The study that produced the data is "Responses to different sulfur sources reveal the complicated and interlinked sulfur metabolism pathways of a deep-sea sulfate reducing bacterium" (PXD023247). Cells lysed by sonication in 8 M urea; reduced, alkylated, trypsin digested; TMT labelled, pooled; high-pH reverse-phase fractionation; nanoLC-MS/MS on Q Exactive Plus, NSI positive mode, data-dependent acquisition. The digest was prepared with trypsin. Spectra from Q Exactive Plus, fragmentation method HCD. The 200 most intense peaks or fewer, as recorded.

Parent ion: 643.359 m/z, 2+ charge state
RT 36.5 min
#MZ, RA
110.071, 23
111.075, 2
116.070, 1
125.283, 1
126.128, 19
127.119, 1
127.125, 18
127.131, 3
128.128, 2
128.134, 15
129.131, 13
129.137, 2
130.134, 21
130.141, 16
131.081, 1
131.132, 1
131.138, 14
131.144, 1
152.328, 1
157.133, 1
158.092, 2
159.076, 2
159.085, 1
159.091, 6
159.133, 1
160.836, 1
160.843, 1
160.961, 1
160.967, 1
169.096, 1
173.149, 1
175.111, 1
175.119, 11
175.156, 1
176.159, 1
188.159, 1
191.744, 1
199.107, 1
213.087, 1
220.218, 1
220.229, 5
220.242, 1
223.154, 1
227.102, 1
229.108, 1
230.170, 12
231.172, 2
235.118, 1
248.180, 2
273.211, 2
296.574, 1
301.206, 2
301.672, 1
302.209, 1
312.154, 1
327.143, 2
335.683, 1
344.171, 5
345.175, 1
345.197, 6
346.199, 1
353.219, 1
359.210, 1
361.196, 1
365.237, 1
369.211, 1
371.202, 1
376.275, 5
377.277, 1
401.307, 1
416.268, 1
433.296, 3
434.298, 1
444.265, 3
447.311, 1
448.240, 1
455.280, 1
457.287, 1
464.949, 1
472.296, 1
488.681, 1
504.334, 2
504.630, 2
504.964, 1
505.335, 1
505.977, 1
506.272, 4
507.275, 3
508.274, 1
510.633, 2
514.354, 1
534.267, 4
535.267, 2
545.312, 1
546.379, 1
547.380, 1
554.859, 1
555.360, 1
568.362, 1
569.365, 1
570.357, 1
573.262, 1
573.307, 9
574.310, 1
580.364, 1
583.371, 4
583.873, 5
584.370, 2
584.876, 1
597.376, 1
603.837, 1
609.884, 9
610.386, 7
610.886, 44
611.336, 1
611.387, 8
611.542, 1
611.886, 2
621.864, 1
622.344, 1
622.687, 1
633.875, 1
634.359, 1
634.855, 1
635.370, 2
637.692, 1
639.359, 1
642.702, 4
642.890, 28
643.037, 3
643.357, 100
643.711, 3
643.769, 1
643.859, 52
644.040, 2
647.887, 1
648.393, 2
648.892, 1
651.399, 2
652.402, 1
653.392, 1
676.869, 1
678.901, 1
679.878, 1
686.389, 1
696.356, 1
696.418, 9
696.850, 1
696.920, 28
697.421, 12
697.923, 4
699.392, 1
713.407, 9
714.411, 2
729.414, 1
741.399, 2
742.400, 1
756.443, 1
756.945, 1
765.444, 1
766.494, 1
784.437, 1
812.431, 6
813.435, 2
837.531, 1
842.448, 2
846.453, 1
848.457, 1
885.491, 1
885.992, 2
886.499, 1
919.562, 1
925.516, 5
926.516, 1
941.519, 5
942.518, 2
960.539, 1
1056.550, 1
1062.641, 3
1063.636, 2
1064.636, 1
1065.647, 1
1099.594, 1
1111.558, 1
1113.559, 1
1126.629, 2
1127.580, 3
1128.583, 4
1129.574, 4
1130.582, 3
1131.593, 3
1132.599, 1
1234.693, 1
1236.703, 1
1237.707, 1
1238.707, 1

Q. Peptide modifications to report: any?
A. Yes, the peptide is modified: a TMT 6/10/11-plex tag on the N-terminus.

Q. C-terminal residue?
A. Arginine, symbol R.

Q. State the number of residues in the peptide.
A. It has 9 residues.

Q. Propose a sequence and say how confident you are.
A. [TMT6plex]-DVEPAAIWR
Match probability: 0.99

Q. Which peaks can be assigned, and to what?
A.
* 643.357 = p++
* 643.859 = p++ isotope
* 130.134 = tag reporter
* 126.128 = tag reporter
* 127.125 = tag reporter
* 130.141 = tag reporter
* 128.134 = tag reporter
* 131.138 = tag reporter
* 129.131 = tag reporter
* 230.170 = intact tag
* 175.119 = y1+
* 713.407 = y6+
* 573.307 = b3+
* 812.431 = b6+
* 345.197 = b1+
* 159.091 = W immonium
* 925.516 = b7+
* 941.519 = y8+
* 344.171 = y2-NH3+
* 444.265 = b2+
* 127.131 = tag reporter
* 741.399 = b5+
* 714.411 = y6+ isotope
* 842.448 = y7+
* 129.137 = tag reporter
* 231.172 = intact tag isotope
* 942.518 = y8+ isotope
* 813.435 = b6+ isotope
* 128.128 = tag reporter
* 158.092 = y1-NH3+
* 574.310 = b3+ isotope
* 926.516 = b7+ isotope
* 131.144 = tag reporter
* 127.119 = tag reporter
* 346.199 = b1+ isotope
* 416.268 = a2+
* 361.196 = y2+
* 742.400 = b5+ isotope
* 345.175 = y2-NH3+ isotope
* 784.437 = a6+
* 353.219 = int PAAI
* 131.132 = tag reporter

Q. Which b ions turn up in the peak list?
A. b1, b2, b3, b5, b6 and b7.

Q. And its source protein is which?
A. TatD family deoxyribonuclease (E8L03_17085, A0ABX6NLF5), residues 255 to 263; it is shared, with other genes numbering 1.